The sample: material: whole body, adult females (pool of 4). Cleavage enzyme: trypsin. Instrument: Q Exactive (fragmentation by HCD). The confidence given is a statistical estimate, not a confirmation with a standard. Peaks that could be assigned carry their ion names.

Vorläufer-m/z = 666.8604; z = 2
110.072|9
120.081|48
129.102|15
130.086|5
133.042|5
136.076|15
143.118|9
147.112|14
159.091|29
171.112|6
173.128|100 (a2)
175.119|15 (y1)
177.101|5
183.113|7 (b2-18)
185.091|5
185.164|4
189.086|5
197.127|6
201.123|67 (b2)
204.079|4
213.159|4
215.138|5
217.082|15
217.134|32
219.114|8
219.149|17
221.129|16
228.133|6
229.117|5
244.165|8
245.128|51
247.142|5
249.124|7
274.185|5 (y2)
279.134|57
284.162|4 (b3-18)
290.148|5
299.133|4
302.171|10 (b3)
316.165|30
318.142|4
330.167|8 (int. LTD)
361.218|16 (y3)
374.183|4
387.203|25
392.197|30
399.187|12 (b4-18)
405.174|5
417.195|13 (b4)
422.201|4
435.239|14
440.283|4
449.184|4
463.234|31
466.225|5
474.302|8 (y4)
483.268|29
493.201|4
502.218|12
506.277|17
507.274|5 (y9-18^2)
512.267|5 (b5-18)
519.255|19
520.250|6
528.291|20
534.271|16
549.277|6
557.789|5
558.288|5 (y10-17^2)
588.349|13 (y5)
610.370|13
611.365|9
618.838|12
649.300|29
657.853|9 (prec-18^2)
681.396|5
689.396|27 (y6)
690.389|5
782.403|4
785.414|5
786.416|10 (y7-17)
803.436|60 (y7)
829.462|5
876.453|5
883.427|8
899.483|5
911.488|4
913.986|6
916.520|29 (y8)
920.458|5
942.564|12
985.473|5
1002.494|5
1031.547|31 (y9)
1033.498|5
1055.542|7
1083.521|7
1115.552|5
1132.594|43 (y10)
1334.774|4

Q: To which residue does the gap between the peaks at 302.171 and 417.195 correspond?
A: Measured gap 115.024 versus residue mass 115.027: a match to aspartate (D).

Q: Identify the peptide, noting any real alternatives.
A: SLTDLNTNLSVR (0.99)

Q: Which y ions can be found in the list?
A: y1, y2, y3, y4, y5, y6, y7, y8, y9 and y10.

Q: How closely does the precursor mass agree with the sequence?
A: The computed m/z is 666.8595; the error is therefore +1.3 ppm.

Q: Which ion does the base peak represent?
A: The peak at m/z 173.128 comes from a2, that is, the first 2 residues (SL), charge 1+, minus CO.